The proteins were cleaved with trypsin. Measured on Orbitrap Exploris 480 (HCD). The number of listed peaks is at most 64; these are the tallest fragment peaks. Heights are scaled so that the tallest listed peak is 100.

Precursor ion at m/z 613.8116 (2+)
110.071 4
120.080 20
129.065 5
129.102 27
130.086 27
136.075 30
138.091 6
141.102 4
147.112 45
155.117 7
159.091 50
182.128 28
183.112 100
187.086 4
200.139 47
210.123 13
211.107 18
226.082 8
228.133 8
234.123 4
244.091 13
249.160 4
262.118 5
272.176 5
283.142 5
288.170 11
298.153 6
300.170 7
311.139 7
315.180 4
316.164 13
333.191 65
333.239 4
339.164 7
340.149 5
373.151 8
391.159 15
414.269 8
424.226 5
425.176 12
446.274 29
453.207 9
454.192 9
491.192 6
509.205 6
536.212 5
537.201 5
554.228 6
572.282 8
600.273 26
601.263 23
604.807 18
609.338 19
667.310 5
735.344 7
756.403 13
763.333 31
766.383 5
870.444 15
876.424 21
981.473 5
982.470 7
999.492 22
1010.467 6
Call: QVENFYLWK
Posterior probability: 99%
Could also be: -
Mods: none; Calculated mass: 1225.6132 Da; Precursor error: -3.7 ppm; Backbone bonds with an ion: 7 of 8; Precursor neutral mass: 1225.609 Da
Fragment annotation:
110.071 4 ?
120.080 20 imm F
129.065 5 ?
129.102 27 y1-H2O
130.086 27 y1-NH3
136.075 30 imm Y
138.091 6 ?
141.102 4 ?
147.112 45 y1
155.117 7 ?
159.091 50 imm W
182.128 28 ?
183.112 100 ?
187.086 4 ?
200.139 47 a2
210.123 13 b2-H2O
211.107 18 b2-NH3
226.082 8 internal EN-H2O
228.133 8 b2
234.123 4 internal NF-CO
244.091 13 internal EN
249.160 4 ?
262.118 5 internal NF
272.176 5 internal LW-CO
283.142 5 internal FY-CO
288.170 11 ?
298.153 6 ?
300.170 7 internal LW
311.139 7 internal FY
315.180 4 y2-H2O
316.164 13 y2-NH3
333.191 65 y2
333.239 4 ?
339.164 7 b3-H2O
340.149 5 b3-NH3
373.151 8 internal ENF-H2O
391.159 15 internal ENF
414.269 8 ?
424.226 5 ?
425.176 12 ?
446.274 29 y3
453.207 9 b4-H2O
454.192 9 b4-NH3
491.192 6 ?
509.205 6 ?
536.212 5 ?
537.201 5 ?
554.228 6 ?
572.282 8 ?
600.273 26 b5-H2O
601.263 23 b5-NH3
604.807 18 p-H2O++
609.338 19 y4
667.310 5 ?
735.344 7 ?
756.403 13 y5
763.333 31 b6-H2O
766.383 5 ?
870.444 15 y6
876.424 21 b7-H2O
981.473 5 y7-H2O
982.470 7 y7-NH3
999.492 22 y7
1010.467 6 ?